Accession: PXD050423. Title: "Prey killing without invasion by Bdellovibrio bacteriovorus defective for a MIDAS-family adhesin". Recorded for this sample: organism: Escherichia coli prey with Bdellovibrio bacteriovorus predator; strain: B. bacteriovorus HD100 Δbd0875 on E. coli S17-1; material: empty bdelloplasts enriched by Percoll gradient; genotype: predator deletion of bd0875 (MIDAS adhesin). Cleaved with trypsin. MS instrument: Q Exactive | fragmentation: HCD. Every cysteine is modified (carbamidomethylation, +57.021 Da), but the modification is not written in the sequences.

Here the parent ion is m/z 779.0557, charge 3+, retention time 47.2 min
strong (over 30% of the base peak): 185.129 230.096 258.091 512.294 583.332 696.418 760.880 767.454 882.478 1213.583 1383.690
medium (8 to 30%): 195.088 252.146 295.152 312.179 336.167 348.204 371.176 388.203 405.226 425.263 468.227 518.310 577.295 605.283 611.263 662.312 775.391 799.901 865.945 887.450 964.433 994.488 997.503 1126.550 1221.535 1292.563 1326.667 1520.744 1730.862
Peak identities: {"312.179": "y2", "425.263": "y3", "512.294": "y4", "583.332": "y5", "696.418": "y6", "767.454": "y7", "882.478": "y8", "997.503": "y9", "1126.550": "y10", "1213.583": "y11", "1326.667": "y12", "1383.690": "y13", "1520.744": "y14", "760.880": "y14++", "865.945": "y16++", "994.488": "y18++", "185.129": "b2", "295.152": "y2-NH3", "195.088": "int HG", "230.096": "int PC-CO", "258.091": "int PC", "348.204": "int PLH", "371.176": "int CPL", "405.226": "int PLHG", "468.227": "int PCPL", "518.310": "int PLHGI", "605.283": "int PCPLH", "662.312": "int PCPLHG"}
Plausible peptides:
#1 ALYPCPLHGISEDDAIASIHR | very high
Calculated monoisotopic mass: 2334.1427 Da
Precursor mass error: +1.1 ppm
Share of listed intensity explained: 84%
Bond coverage: 16 of 20
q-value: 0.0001
Observed mass: 2334.145 Da
Residues the ladder does not order: A1-L2, P4-C5, P6-L7, H20-R21